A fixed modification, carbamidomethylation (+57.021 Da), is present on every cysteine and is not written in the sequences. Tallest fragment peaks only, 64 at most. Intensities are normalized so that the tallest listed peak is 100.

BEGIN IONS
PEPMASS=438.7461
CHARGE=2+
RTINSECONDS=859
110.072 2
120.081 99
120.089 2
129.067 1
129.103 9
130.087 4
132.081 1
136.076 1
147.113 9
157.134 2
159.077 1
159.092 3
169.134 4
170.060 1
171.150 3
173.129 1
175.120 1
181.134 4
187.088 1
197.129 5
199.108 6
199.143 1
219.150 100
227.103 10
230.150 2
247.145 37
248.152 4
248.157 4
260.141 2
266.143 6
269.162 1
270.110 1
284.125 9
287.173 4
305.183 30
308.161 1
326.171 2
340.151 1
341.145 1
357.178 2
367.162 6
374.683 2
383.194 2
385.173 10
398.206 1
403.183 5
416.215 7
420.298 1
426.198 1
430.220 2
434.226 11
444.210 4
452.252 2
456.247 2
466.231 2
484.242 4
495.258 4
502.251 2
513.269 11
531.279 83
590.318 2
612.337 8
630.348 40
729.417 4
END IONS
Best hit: FVVPEGTK
ID confidence: 99%
PTMs: none
Elemental formula: C41H65N9O12
Precursor error: +2.7 ppm
Intensity explained: 87%
Cleavages seen: 6 of 7
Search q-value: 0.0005
Protein match: DNA-directed RNA polymerases II, IV and V subunit 11 (NRPB11, Q38859)
Protein positions: 10-17
Protein's organism: Arabidopsis thaliana
Neutral mass: 875.478 Da
Labelled peaks:
* 120.081 = F immonium
* 129.103 = y1-H2O
* 130.087 = y1-NH3
* 147.113 = y1
* 159.077 = int(GT)
* 169.134 = int(VP-CO)
* 171.150 = int(VV-CO)
* 197.129 = int(VP)
* 199.108 = int(PE-CO)
* 199.143 = int(VV)
* 219.150 = a2
* 227.103 = int(PE)
* 230.150 = y2-H2O
* 247.145 = b2
* 266.143 = y5++
* 284.125 = int(PEG)
* 287.173 = y3-H2O
* 305.183 = y3
* 308.161 = int(VPE-H2O)
* 326.171 = int(VPE)
* 383.194 = int(VPEG)
* 385.173 = int(PEGT)
* 416.215 = y4-H2O
* 434.226 = y4
* 513.269 = y5-H2O
* 531.279 = y5
* 612.337 = y6-H2O
* 630.348 = y6
* 729.417 = y7

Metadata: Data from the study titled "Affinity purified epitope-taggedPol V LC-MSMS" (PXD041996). Sample from Arabidopsis thaliana. The sample: strain: T87 cell line; material: cultured cells; genotype: stably expressing 3xFLAG-10xHis-NRPE1 and GFP; extract: anti-FLAG affinity purified Pol V complex; medium: JPL3 medium. Proteins were digested with trypsin. Instrument: Q Exactive, HCD.